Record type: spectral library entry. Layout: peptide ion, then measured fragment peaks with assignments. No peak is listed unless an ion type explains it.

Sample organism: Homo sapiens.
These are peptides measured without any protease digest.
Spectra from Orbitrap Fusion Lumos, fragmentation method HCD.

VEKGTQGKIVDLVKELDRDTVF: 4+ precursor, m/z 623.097
120.080 870 immonium F
166.086 858 y1
201.123 691 a2
229.117 579 b2
561.793 132 y9 2+
566.068 151 y20 4+
634.864 421 b12 2+
667.861 290 y11 2+
684.397 329 b13 2+
742.404 972 b20 3+
752.351 221 y6
754.421 999 y20 3+
774.917 269 y13 2+
775.427 645 b21 3+
797.436 360 y21 3+
797.770 601 y21 3+ iso1
831.462 137 y14 2+
831.958 242 y14 2+ iso1
865.439 366 y7
994.483 620 y8
1122.579 262 y9
Certainty: 0.99

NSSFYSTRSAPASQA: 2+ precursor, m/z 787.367
120.080 80 immonium F
136.075 224 immonium Y
169.097 58 internal AP
174.087 180 a2
200.102 196 y2-H2O
201.087 181 y2-NH3
202.082 361 b2
216.097 189 internal SQ
218.113 152 y2
271.103 322 b3-H2O
288.118 62 y3-NH3
289.113 157 b3
305.145 203 y3
384.186 74 internal PASQ
418.171 191 b4-H2O
473.234 597 y5
888.455 154 y9
958.462 76 y10-NH3
975.482 546 y10
1030.462 57 b9
1073.500 304 a10
1101.494 999 b10
1121.520 69 y11-NH3
1138.545 600 y11
1241.584 144 a12
1269.587 364 b12
1285.615 470 y12
1338.607 77 b13-H2O
1356.621 255 b13
1372.645 188 y13
Certainty: 0.99